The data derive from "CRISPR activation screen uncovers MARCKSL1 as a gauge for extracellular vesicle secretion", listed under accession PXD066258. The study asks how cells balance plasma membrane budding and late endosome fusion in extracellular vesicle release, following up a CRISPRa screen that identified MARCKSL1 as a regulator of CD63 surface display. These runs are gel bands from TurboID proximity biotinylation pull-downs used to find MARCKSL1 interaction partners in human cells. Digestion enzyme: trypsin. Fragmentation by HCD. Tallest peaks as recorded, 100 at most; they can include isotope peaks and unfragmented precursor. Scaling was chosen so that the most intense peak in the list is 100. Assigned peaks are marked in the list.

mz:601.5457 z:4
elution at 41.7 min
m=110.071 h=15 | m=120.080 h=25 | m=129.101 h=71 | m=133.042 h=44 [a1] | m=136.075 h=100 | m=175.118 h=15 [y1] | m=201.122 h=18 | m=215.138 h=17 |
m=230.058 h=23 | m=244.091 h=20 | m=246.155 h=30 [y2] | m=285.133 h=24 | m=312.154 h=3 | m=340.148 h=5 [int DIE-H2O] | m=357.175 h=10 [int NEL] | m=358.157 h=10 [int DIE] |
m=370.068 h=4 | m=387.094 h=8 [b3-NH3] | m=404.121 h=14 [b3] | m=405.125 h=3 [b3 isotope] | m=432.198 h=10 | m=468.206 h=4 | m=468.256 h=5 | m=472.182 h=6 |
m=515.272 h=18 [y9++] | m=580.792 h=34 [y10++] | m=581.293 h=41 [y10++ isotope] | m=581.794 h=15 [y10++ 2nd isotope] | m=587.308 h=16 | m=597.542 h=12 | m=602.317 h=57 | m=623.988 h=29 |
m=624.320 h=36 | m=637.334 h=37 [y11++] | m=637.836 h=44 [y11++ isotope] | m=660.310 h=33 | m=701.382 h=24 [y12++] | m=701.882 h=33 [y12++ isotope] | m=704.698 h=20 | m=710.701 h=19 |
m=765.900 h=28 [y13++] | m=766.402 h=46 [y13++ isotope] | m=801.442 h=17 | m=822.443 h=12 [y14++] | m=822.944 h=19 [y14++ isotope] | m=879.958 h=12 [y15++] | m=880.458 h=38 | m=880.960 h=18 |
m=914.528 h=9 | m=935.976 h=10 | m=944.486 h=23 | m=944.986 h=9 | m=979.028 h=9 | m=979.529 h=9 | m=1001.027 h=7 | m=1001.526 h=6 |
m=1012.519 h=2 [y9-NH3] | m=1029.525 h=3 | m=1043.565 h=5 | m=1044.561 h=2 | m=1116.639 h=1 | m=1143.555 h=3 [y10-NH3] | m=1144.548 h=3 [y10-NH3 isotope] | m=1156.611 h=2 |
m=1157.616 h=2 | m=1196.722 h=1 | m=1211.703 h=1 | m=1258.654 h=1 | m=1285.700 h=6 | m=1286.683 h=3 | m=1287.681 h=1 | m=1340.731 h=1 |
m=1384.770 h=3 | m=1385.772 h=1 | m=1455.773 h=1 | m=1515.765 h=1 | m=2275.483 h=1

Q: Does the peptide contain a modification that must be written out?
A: Yes, as follows: carbamidomethylation on C1.

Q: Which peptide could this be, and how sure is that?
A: C(+57.02)NELQDIEKIMAQIERGEAR
Probability: 99%